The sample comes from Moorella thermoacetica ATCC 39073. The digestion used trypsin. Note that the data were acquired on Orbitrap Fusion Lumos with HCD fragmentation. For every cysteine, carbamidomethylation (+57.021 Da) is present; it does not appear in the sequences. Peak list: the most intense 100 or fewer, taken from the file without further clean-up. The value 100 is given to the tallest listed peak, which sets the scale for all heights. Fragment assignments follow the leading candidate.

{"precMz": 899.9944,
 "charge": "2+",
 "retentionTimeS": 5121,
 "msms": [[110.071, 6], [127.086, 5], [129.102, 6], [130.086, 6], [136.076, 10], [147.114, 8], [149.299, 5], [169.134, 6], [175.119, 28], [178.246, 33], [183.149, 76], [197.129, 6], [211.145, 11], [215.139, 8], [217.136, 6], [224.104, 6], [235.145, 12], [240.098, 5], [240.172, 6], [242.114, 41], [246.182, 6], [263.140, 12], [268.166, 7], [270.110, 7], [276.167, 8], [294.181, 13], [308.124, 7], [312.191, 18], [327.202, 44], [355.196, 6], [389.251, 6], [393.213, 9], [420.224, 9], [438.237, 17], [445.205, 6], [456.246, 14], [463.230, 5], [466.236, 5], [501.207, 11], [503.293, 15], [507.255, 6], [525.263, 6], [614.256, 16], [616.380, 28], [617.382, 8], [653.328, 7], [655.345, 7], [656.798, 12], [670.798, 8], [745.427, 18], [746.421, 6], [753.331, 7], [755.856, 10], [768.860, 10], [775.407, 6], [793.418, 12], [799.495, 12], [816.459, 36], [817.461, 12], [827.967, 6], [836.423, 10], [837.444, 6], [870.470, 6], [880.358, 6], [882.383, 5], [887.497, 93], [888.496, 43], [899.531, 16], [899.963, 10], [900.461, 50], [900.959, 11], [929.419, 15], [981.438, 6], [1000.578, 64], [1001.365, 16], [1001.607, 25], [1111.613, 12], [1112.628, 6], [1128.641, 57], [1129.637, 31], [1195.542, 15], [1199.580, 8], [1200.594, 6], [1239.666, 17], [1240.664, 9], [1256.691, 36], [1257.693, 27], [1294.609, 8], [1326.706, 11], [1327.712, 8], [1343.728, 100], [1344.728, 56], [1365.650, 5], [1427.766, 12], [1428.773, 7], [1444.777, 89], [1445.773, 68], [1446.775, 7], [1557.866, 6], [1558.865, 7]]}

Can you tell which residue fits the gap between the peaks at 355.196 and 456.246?
The difference is 101.050, which corresponds to threonine (T), residue mass 101.048.

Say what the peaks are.
y1 +R	175.12
y2 +T	276.17
y3 +L	389.25
y4 +N	503.29
y5 +L	616.38
y6 +E	745.43
y7 +A	816.46
y8 +A	887.50
y9 +I	1000.58
y10 +Q	1128.64
y11 +Q	1256.69
y12 +S	1343.73
y13 +T	1444.78
y14 +I	1557.87
y15^2+ +P	827.97
b3 +SGP	242.11
b4 +I	355.20
b5 +T	456.25
y8-NH3	870.47
y10-NH3	1111.61
y11-NH3	1239.67
y12-NH3	1326.71
y13-NH3	1427.77
b3-H2O	224.10
b5-H2O	438.24
b6-H2O	525.26
b7-H2O	653.33
a4	327.20
PI-CO internal	183.15
IT-H2O internal	197.13
PI internal	211.15
IT internal	215.14
GPI internal	268.17
PIT-H2O internal	294.18
PIT internal	312.19
TSQQ internal	445.21
PITSQQ internal	655.35
y5 13C	617.38
y7 13C	817.46
y8 13C	888.50
y10 13C	1129.64
y11-NH3 13C	1240.66
y11 13C	1257.69
y12-NH3 13C	1327.71
y12 13C	1344.73
y13-NH3 13C	1428.77
y13 13C	1445.77
y13 13C2	1446.78
y14 13C	1558.87

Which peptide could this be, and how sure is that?
SGPITSQQIAAELNLTR
Certainty: 90%
Probably mixed in: GM(+15.99)ETAVDVVEGMQFDR [z=2] - y6 753.33, y7 882.38, y10 1195.54, y11 1294.61, y12 1365.65